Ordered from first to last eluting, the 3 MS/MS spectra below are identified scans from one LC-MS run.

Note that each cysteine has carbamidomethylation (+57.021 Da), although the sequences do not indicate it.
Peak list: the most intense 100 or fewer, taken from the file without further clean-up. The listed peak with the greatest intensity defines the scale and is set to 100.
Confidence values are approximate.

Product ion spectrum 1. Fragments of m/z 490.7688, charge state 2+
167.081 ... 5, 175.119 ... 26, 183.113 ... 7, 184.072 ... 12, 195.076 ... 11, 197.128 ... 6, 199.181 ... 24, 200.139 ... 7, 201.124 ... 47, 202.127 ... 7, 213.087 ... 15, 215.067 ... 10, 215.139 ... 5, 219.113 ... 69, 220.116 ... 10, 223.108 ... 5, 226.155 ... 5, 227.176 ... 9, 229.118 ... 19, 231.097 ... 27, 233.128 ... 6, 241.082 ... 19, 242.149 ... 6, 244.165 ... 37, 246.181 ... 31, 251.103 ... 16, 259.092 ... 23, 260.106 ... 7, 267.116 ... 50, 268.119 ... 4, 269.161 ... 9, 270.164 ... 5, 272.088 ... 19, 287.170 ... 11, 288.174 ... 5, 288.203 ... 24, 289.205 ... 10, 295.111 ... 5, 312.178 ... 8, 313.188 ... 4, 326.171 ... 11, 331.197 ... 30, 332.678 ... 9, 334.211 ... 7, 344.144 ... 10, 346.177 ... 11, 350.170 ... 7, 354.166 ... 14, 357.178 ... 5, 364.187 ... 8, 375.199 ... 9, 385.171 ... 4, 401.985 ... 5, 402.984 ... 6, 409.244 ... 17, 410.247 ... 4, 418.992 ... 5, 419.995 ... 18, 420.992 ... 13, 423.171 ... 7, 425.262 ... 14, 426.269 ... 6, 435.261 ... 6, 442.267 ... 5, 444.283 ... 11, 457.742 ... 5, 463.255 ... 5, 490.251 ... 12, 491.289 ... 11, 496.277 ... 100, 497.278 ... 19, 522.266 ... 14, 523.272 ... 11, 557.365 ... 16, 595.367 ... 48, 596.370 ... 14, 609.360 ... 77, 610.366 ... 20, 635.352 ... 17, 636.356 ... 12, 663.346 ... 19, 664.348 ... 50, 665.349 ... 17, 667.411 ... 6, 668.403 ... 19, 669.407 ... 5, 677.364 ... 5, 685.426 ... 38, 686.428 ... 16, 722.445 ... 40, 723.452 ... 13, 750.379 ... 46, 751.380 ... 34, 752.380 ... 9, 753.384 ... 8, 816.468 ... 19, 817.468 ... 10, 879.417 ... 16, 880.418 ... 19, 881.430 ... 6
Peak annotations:
246.181,y2 +VK
409.244,y3 +Y
496.277,y4 +S
609.360,y5 +I
722.445,y6 +I
259.092,b2 +EE
241.082,b2-H2O
354.166,b3-H2O
231.097,a2
346.177,ISY-H2O internal
350.170,SYV internal
364.187,ISY internal
463.255,ISYV internal
410.247,y3 isotope
497.278,y4 isotope
610.366,y5 isotope
723.452,y6 isotope
Ranked matches:
1) EEIISYVK (0.99)
Modifications: none
Formula: C45H73N9O15
Precursor error: +0.4 ppm
Bonds covered: 5 of 7
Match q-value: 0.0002
Organism: Aquifex aeolicus
Order not shown by the fragments: V7-K8

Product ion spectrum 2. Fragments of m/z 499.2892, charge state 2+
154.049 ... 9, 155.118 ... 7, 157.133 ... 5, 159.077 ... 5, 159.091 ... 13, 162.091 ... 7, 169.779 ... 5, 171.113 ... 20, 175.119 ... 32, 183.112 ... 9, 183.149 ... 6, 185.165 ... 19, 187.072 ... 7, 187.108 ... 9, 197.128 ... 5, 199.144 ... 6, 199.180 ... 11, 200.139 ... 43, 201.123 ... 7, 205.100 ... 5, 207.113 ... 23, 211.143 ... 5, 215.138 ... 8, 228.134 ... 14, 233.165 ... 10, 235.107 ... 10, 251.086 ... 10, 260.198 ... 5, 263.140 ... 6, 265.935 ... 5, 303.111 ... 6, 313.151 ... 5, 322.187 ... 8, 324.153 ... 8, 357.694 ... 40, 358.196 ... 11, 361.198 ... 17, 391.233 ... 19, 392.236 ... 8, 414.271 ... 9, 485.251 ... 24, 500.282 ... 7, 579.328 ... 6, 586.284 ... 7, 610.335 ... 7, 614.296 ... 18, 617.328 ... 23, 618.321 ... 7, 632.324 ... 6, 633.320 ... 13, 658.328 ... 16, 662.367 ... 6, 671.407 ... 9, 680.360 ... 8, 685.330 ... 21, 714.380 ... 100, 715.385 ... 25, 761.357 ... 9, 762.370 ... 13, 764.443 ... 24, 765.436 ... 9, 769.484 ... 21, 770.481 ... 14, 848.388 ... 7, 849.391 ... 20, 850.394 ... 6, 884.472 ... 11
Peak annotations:
391.233,y3 +PFK
617.328,y5 +PE
714.380,y6 +P
357.694,y6 2+
171.113,b2 +LG
324.153,PPE internal
358.196,y6 2+ isotope
392.236,y3 isotope
715.385,y6 isotope
Ranked matches:
1) LGLPPEPFK (0.98)
Modifications: none
Formula: C49H76N10O12
Precursor error: -0.6 ppm
Bonds covered: 4 of 8
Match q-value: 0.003
Organism: Aquifex aeolicus
Order not shown by the fragments: L1-G2, P5-E6, P7-K9

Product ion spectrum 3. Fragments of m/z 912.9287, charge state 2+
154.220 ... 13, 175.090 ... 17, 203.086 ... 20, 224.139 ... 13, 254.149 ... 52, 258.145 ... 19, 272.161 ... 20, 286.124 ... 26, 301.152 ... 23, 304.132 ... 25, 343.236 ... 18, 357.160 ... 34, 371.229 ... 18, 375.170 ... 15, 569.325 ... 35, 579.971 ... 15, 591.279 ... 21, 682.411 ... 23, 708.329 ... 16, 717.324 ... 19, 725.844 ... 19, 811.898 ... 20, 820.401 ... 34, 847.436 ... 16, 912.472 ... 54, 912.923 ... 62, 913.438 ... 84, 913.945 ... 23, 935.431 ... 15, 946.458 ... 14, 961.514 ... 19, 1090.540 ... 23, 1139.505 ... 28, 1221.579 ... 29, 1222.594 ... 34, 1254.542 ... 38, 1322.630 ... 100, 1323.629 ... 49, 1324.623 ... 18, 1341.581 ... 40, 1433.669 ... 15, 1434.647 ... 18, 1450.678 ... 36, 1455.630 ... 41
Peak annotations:
591.279,y4
961.514,y7 +ELK
1090.540,y8 +E
1221.579,y9 +M
1322.630,y10 +T
1450.678,y11 +Q
725.844,y11 2+
811.898,y13 2+ +TA
203.086,b2 +MA
304.132,b3 +T
375.170,b4 +A
258.145,y2-H2O
1433.669,y11-NH3
717.324,y11-NH3 2+
286.124,b3-H2O
357.160,b4-H2O
175.090,a2
301.152,TAQ internal
1323.629,y10 isotope
1324.623,y10 2nd isotope
Ranked matches:
1) MATAQTMEELKEWEK (0.99)
Modifications: none
Formula: C78H125N19O27S2
Precursor error: -0.3 ppm
Bonds covered: 8 of 14
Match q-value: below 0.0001
Organism: Aquifex aeolicus
Order not shown by the fragments: M1-A2, E9-K11, E12-K15
Probably co-isolated: GTLVNSDGFDGLDSETAK, 2+, precursor 913.43. Ions: b3 272.161, b4 371.229, y8 820.401, y9 935.431, y12 1254.542, y13 1341.581, y14 1455.630

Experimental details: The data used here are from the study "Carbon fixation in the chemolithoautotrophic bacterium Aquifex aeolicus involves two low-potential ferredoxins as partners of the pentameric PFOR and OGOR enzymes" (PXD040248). Species sampled: Aquifex aeolicus. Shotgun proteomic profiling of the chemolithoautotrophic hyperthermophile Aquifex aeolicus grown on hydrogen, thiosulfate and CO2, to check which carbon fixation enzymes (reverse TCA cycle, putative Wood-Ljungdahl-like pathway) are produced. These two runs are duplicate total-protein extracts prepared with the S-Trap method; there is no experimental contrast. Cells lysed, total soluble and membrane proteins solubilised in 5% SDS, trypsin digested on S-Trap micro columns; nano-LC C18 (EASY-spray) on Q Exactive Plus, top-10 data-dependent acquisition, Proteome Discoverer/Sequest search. Sample details: strain: VF5; material: cells; medium: SME mineral medium with thiosulfate under H2/CO2; time: late exponential phase; extract: total protein extract (5% SDS), S-Trap digestion. Protease used: trypsin. Fragmentation type: HCD.